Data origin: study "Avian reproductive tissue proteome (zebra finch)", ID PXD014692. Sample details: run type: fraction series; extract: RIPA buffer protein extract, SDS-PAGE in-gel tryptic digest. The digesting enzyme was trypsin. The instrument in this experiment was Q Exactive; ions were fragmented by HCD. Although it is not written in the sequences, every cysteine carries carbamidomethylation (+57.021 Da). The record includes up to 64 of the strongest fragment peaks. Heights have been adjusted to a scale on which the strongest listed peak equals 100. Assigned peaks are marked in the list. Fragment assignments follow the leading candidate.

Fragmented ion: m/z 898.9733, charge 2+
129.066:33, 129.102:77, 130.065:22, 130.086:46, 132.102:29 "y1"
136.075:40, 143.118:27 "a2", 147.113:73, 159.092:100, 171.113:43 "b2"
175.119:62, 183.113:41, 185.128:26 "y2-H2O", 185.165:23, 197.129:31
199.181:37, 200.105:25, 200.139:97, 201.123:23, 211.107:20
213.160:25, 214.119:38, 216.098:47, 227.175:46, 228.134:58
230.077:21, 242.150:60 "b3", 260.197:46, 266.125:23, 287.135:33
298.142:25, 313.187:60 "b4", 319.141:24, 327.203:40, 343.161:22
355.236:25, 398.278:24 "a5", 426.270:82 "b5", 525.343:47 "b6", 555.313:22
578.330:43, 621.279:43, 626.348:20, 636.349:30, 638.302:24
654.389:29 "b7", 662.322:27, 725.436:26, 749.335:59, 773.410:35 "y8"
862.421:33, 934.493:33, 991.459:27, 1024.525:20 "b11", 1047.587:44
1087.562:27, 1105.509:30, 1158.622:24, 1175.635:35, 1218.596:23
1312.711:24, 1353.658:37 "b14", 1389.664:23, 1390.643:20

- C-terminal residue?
  It is leucine or isoleucine (L/I).

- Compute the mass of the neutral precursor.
  A neutral mass of 1795.932 Da follows from (m/z − 1.00728) × 2.

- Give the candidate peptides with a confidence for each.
  VAAALVEAANNVDDLAGAL
Conf.: confident, 99%

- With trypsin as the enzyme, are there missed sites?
  No missed sites.

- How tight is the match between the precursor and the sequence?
  Using the theoretical m/z of 898.9731, one obtains an error of +0.3 ppm.